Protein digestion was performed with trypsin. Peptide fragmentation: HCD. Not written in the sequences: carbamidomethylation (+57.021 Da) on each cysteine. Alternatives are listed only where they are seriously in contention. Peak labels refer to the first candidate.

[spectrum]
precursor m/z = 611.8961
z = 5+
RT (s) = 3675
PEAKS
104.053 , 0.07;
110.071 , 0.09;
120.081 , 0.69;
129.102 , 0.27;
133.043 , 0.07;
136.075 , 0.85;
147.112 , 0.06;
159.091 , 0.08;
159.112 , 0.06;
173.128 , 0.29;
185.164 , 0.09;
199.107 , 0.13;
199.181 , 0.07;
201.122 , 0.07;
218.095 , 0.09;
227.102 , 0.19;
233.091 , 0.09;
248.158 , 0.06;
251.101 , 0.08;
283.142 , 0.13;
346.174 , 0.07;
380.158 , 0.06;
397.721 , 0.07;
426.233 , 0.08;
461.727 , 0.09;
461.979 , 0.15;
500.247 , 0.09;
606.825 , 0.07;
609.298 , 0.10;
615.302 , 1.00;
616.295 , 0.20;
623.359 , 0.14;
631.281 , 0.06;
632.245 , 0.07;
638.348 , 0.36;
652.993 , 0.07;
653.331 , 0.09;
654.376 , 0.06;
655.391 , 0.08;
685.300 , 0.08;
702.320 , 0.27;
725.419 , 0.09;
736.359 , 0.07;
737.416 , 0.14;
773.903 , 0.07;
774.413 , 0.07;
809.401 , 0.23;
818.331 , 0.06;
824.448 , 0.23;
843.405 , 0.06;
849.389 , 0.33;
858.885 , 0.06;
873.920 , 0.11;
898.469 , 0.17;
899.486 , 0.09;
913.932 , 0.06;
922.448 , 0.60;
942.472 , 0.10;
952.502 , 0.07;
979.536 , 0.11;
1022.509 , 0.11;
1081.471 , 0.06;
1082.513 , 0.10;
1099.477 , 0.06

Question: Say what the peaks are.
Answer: 147.112 is y1+ +K; 623.359 is y5+; 898.469 is y8+ +SST; 606.825 is y10++ +WK; 809.401 is y13++ +FEE; 873.920 is y14++ +E; 922.448 is y15++ +P; 615.302 is y15+++; 652.993 is y16+++ +L; 1022.509 is y17++ +S; 736.359 is y18+++ +Y; 500.247 is b4+; 631.281 is b5+ +M; 702.320 is b6+ +A; 849.389 is b7+ +F; 1099.477 is b9+ +YS; 129.102 is y1-H2O+; 913.932 is y15-NH3++; 685.300 is b6-NH3+; 1081.471 is b9-H2O+; 173.128 is internal SL-CO; 199.107 is internal TP; 201.122 is internal SL; 227.102 is internal PE; 233.091 is internal YS-H2O; 251.101 is internal YS; 818.331 is internal PEFEEW; 104.053 is M immonium; 110.071 is H immonium; 120.081 is F immonium; 136.075 is Y immonium; 159.091 is W immonium; 653.331 is y16+++ isotope

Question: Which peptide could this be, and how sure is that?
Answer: NKQEMAFYSLPEFEEWKSSTPNHKK [0.99]

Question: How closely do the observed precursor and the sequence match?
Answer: We calculate m/z 611.8982, so the error is -3.4 ppm.

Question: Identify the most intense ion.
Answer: The peak at m/z 615.302 belongs to y15+++, i.e. the last 15 residues (PEFEEWKSSTPNHKK), charge 3+.

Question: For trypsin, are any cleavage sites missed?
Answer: Missed after K2, K17 and K24; count 3.